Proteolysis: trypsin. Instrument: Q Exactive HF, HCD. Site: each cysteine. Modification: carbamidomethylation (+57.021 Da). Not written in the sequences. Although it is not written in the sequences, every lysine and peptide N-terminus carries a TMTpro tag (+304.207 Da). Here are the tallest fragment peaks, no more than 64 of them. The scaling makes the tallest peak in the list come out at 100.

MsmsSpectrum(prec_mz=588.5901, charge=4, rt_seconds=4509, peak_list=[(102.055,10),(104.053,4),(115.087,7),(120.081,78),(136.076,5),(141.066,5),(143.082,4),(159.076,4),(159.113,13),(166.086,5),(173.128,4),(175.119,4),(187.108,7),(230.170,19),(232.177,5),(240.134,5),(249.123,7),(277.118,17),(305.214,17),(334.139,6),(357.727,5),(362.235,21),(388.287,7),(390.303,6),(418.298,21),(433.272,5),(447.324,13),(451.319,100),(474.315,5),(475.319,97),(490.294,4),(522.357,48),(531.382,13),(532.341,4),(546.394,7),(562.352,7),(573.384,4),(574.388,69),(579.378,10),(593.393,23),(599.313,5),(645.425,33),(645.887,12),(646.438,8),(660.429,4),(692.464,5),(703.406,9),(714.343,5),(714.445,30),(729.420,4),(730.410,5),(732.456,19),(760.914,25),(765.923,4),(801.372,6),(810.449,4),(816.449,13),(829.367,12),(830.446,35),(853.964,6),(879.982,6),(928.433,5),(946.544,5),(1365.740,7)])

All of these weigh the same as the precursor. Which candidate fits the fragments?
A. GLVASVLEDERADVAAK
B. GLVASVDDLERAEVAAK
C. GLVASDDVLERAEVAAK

B fits best. Per candidate, the matched b and y ions number 14 for A, 19 for B and 16 for C.

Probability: 0.99
Peak annotations: 451.32 (y1+), 475.32 (b2+), 574.39 (b3+), 522.36 (y2+), 830.45 (b13++), 645.43 (b4+), 714.45 (b5-H2O+), 760.91 (y11++), 593.39 (y3+), 362.24 (b1+), 732.46 (b5+), 305.21 (intact tag), 447.32 (a2+), 159.11 (int SV-CO), 645.89 (y9++), 102.06 (imm(E)), 703.41 (y10++), 187.11 (int SV), 546.39 (a3+), 115.09 (int AA-CO), 879.98 (b14++), 853.96 (y13++), 141.07 (int AS-H2O), 946.54 (b7+), 730.41 (b11++), 692.46 (y4+), 143.08 (int AA), 810.45 (y12++), 159.08 (int AS), 765.92 (b12++)